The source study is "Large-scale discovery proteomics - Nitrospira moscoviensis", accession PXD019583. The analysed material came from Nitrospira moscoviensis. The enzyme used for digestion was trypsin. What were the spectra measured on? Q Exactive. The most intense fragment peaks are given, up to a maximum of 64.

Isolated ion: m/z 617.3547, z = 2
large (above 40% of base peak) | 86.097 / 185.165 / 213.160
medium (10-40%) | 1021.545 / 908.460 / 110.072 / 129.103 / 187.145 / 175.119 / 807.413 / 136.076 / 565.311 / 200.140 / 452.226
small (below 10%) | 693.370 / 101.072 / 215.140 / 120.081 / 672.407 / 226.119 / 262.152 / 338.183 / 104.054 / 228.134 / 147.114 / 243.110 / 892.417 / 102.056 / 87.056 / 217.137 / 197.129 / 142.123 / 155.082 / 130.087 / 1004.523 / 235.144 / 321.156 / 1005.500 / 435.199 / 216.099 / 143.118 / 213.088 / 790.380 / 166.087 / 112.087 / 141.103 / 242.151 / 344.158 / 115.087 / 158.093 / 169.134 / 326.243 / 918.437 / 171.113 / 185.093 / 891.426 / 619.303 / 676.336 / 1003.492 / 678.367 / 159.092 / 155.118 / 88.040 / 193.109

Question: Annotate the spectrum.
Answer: y1 +R 175.119, y2 +Y 338.183, y3 +N 452.226, y4 +L 565.311, y5 +Q 693.370, y6 +N 807.413, y7 +T 908.460, y8 +L 1021.545, b2 +LV 213.160, b3 +L 326.243, y1-NH3 158.093, y2-NH3 321.156, y3-NH3 435.199, y6-NH3 790.380, y7-NH3 891.426, y8-NH3 1004.523, a2 185.165, int(LT-CO) 187.145, int(LT-H2O) 197.129, int(LN-CO) 200.140, int(LT) 215.140, int(TN) 216.099, int(LN) 228.134, int(QL) 242.151, int(NQ) 243.110, int(TNQ) 344.158, immonium L/I 86.097, immonium N 87.056, immonium Q 101.072, immonium R-NH3 112.087, immonium Y 136.076

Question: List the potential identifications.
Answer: LVLTNQLNYR
Assignment confidence: 0.99
Close rivals: none close